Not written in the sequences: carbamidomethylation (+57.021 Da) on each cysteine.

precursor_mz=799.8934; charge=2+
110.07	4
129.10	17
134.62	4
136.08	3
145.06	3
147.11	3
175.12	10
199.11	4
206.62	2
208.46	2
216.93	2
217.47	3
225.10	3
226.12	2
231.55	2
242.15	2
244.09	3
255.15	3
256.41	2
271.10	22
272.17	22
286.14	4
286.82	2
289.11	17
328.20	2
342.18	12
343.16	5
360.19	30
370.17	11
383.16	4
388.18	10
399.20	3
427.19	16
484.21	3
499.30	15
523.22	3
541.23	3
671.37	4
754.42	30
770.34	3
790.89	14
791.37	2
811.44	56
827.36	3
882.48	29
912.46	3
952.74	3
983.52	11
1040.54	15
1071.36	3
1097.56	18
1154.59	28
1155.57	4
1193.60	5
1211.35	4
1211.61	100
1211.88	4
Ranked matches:
1. SGSGVGGGGTAGPGTGGLPR - 0.99
Mods: none | Share of listed intensity explained: 80% | Neutral mass: 1597.772 Da | Termini: one end was not made by the enzyme | Order not fixed by the main ion series: S1-G2, S3-G4, P13-T15, G16-L18
Fragment assignments:
145.06  b2
175.12  y1
226.12  internal AGP
255.15  y2-NH3
271.10  b4-H2O
272.17  y2
289.11  b4
360.19  a5
370.17  b5-H2O
388.18  b5
427.19  b6-H2O
484.21  b7-H2O
499.30  y5
541.23  b8-H2O
754.42  y8
770.34  b11-H2O
790.89  precursor-H2O 2+
811.44  y9
827.36  b12-H2O
882.48  y10
983.52  y11
1040.54  y12
1097.56  y13
1154.59  y14
1193.60  y15-H2O
1211.61  y15

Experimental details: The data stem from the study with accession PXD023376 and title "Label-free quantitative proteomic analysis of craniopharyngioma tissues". Origin (species): Homo sapiens. Recorded for this sample: material: tumor tissue; clinical group: papillary craniopharyngioma. Proteolysis was carried out with trypsin. MS2 spectra: HCD, acquired on Q Exactive Plus.